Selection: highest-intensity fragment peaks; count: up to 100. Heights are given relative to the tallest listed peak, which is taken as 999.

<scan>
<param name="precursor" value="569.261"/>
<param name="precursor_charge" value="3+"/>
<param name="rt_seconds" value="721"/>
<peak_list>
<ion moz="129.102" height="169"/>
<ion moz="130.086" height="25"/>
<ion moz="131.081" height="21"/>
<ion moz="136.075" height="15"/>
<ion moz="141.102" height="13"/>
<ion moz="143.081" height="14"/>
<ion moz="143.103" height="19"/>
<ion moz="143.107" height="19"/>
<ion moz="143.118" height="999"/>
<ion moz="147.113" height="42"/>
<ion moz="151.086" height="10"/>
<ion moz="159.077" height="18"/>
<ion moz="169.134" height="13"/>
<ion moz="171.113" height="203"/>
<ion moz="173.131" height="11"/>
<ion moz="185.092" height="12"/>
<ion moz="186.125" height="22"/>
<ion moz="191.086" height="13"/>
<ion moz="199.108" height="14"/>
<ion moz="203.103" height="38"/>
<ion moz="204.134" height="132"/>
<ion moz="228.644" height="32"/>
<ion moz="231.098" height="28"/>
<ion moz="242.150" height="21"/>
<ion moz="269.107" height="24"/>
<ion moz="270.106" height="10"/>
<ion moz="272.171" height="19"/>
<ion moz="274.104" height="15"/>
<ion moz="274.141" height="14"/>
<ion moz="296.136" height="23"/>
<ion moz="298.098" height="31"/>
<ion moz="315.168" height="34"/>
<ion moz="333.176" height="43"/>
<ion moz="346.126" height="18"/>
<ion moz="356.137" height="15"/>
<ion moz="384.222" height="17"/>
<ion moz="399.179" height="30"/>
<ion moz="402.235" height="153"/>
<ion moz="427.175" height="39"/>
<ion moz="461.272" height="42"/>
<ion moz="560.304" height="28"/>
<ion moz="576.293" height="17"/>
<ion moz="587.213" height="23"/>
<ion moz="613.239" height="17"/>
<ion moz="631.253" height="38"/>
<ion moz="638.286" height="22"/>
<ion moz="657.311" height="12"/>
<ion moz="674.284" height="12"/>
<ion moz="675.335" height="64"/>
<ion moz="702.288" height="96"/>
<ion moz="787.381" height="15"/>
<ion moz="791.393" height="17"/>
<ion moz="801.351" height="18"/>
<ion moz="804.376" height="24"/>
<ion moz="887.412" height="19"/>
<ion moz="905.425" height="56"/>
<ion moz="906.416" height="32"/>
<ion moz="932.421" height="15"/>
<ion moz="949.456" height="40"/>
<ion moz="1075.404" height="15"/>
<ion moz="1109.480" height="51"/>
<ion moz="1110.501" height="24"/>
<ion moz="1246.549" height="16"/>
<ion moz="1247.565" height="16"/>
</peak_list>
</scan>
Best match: TGHSTM(+15.99)AVTEDGTPTGK
Match probability: 99%
Next best: none in contention
Elemental formula: C68H112N20O29S
Calculated mass: 1704.7625 Da
Explained intensity: 33%
Backbone bonds with an ion: 11 of 16
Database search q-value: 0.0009
Precursor neutral mass: 1704.761 Da
Order not fixed by the main ion series: T1-G2, S4-M6, G12-T13, P14-T15
Fragment matches: 129.102 is y1-H2O, 130.086 is y1-NH3, 131.081 is a2, 147.113 is y1, 159.077 is b2, 186.125 is y2-H2O, 204.134 is y2, 274.104 is internal DGT, 296.136 is b3, 346.126 is internal TED, 384.222 is y4-H2O, 402.235 is y4, 560.304 is y6, 613.239 is b6-H2O, 631.253 is b6, 638.286 is b7-CH4SO, 675.335 is y7, 702.288 is b7, 801.351 is b8, 804.376 is y8, 887.412 is y9-H2O, 905.425 is y9

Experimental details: Proteolysis was carried out with trypsin. How were the spectra acquired? On Q Exactive HF, using HCD.